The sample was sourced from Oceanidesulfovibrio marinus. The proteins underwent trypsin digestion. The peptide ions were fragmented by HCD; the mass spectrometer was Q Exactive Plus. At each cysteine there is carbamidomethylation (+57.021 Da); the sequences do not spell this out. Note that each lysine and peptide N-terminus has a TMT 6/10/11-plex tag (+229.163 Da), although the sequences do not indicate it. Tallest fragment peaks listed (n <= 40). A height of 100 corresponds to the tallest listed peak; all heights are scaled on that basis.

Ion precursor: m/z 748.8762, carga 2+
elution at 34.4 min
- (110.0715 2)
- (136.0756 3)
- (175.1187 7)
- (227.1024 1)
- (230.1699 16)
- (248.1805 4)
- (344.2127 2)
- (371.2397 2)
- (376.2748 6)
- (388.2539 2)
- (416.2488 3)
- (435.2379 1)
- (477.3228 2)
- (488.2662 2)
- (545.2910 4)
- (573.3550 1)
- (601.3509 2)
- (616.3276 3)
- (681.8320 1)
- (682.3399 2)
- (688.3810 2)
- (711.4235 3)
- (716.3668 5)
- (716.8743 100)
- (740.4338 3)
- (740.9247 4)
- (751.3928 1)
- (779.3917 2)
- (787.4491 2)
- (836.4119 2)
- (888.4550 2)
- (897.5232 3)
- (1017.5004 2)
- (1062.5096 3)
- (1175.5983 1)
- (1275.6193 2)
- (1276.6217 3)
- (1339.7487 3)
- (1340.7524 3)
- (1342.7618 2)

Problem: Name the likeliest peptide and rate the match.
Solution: WEAYGPELM[Oxidation]R
P(correct): 99%

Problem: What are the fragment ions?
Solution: 175.12 -> y1 | 435.24 -> y3 | 416.25 -> b1 | 545.29 -> b2 | 616.33 -> b3 | 779.39 -> b4 | 836.41 -> b5 | 1062.51 -> b7 | 1175.60 -> b8 | 371.24 -> y3-64 | 888.46 -> y8-64 | 1017.50 -> y9-64 | 388.25 -> a1 | 751.39 -> a4 | 716.87 -> precursor-64^2+ | 136.08 -> imm Y | 230.17 -> cleaved tag
Likely also present: NGSISVSFTK, 2+, precursor 749.44. Ions: 376.27 -> y1 | 477.32 -> y2 | 488.27 -> b3 | 601.35 -> b4 | 688.38 -> b5 | 711.42 -> y4 | 787.45 -> b6 | 897.52 -> y6